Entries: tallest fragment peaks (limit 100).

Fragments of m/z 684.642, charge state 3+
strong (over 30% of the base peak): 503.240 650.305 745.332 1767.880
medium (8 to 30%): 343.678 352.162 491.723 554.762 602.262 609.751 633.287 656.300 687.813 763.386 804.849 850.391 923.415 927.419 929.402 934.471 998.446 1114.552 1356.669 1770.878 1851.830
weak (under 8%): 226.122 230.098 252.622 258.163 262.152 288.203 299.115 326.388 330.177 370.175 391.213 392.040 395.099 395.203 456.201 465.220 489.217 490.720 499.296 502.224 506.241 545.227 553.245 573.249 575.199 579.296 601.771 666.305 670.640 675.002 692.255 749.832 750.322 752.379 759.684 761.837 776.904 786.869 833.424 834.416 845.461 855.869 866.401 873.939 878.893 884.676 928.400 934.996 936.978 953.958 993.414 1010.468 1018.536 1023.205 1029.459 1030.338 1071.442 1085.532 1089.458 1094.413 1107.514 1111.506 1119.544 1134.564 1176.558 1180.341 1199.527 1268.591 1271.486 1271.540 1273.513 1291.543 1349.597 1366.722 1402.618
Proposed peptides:
  EAPFTHFDPSC(+57.02)LFPAC(+57.02)R, 90%
Calculated mass: 2050.9030 Da
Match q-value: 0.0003
Stretches of unproven order: E1-A2, P3-D8, P14-R17
Matched peaks:
503.240,y4+
650.305,y5+
763.386,y6+
923.415,y7+
1010.468,y8+
1107.514,y9+
1851.830,y15+
1402.618,b12+
633.287,y5-NH3+
993.414,y8-NH3+
745.332,y12-NH3++
1111.506,b10-H2O+
1271.540,b11-H2O+
850.391,b15-H2O++

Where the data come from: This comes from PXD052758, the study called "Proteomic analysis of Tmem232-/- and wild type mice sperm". Source species: Mus musculus. Digest: trypsin. Tandem mass spectra were obtained on timsTOF Pro. The software merged each recognised isotope cluster into one peak at charge 1.